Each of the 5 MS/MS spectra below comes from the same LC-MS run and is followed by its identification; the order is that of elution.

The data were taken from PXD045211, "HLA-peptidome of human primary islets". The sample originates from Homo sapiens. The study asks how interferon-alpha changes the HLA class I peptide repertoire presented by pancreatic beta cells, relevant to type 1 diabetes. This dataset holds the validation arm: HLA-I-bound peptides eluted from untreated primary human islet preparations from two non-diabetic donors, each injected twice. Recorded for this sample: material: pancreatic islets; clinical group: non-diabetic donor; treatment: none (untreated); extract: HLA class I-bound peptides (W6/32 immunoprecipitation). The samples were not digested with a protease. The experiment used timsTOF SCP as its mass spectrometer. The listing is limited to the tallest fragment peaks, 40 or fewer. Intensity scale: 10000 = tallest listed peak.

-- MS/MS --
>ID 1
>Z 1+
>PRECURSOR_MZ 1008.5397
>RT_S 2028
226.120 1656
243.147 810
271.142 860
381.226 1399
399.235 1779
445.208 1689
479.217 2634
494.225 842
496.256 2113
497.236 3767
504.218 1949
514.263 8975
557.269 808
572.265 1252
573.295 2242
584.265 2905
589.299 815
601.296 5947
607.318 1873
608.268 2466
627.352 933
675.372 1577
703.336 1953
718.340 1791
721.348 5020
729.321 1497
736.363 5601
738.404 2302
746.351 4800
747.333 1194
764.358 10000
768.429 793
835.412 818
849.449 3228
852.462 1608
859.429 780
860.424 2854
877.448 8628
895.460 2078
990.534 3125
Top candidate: GVNKDSYLI
Probability correct: 0.99
Formula: C45H73N11O15; Bonds covered: 6 of 8; Species: Homo sapiens
Peak identities: 243.147: a3 | 271.142: b3 | 381.226: b4-H2O | 399.235: b4 | 445.208: int(NKDS) | 479.217: int(DSYL) | 494.225: int(KDSY) | 496.256: b5-H2O | 497.236: b5-NH3 | 514.263: b5 | 573.295: a6 | 584.265: b6-NH3 | 601.296: b6 | 736.363: a7 | 738.404: y6 | 746.351: b7-H2O | 747.333: b7-NH3 | 764.358: b7 | 835.412: y7-NH3 | 849.449: a8 | 859.429: b8-H2O | 860.424: b8-NH3 | 877.448: b8 | 990.534: precursor-H2O

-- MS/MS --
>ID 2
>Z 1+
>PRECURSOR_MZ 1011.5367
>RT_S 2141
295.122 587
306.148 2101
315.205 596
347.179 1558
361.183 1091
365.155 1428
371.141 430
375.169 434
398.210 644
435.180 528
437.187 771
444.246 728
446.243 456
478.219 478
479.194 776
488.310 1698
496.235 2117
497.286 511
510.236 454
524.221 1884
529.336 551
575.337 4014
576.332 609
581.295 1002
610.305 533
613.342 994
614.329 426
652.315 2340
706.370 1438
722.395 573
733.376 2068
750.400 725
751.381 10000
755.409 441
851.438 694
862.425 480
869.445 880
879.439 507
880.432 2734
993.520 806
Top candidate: AAYMSKVEL
Probability correct: 0.98
Formula: C45H74N10O14S; Bonds covered: 7 of 8; Species: Homo sapiens
Peak identities: 306.148: b3 | 315.205: int(SKV) | 347.179: int(MSK) | 437.187: b4 | 444.246: int(SKVE) | 446.243: int(MSKV) | 488.310: y4 | 510.236: int(YMSK) | 524.221: b5 | 575.337: y5 | 576.332: y5 13C | 652.315: b6 | 706.370: y6 | 733.376: b7-H2O | 751.381: b7 | 851.438: y7-H2O | 862.425: b8-H2O | 869.445: y7 | 880.432: b8 | 993.520: precursor-H2O

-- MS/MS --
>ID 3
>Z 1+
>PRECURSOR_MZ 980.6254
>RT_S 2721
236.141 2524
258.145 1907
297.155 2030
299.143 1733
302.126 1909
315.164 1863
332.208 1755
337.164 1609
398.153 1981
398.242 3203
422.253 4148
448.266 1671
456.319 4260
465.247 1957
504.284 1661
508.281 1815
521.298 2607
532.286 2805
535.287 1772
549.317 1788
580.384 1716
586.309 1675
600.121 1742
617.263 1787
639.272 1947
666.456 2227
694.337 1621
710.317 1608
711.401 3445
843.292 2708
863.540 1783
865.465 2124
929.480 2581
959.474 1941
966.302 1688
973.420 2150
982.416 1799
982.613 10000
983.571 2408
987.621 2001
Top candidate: ISNPIPIKV
Probability correct: 0.85
Formula: C46H81N11O12; Bonds covered: 3 of 8; Species: Homo sapiens
Peak identities: 315.164: b3 | 456.319: y4 | 508.281: b5-NH3 | 666.456: y6 | 863.540: b8

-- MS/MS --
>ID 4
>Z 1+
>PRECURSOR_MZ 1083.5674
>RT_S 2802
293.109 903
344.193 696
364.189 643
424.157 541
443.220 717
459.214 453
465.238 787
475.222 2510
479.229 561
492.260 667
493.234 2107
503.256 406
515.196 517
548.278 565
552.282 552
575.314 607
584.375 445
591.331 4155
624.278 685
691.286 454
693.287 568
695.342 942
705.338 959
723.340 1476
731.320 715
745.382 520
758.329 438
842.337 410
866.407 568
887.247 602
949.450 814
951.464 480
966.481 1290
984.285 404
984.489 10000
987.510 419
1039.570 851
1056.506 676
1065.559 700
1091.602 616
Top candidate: SLYEMVSRV
Probability correct: 0.95
Formula: C47H78N12O15S; Bonds covered: 5 of 8; Species: Homo sapiens
Peak identities: 364.189: b3 | 424.157: int(YEM) | 465.238: a4 | 475.222: b4-H2O | 493.234: b4 | 591.331: y5 | 624.278: b5 | 695.342: a6 | 705.338: b6-H2O | 723.340: b6 | 866.407: y7-NH3 | 949.450: b8-NH3 | 966.481: b8 | 1065.559: precursor-H2O

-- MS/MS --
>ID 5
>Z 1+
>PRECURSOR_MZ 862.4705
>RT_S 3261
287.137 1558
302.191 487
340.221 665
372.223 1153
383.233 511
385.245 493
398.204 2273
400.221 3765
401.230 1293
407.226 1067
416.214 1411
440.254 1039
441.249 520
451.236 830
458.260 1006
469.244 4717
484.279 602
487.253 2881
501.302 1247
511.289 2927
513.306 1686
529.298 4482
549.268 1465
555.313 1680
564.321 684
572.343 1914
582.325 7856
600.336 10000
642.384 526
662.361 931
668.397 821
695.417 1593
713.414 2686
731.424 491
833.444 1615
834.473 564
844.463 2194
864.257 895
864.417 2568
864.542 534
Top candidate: SIISGAALM
Probability correct: 0.98
Formula: C37H67N9O12S; Bonds covered: 7 of 8
Peak identities: 287.137: int(SGAA) | 383.233: b4-H2O | 401.230: b4 | 440.254: b5-H2O | 458.260: b5 | 501.302: a6 | 511.289: b6-H2O | 529.298: b6 | 549.268: y6 | 572.343: a7 | 582.325: b7-H2O | 600.336: b7 | 662.361: y7 | 695.417: b8-H2O | 713.414: b8 | 844.463: precursor-H2O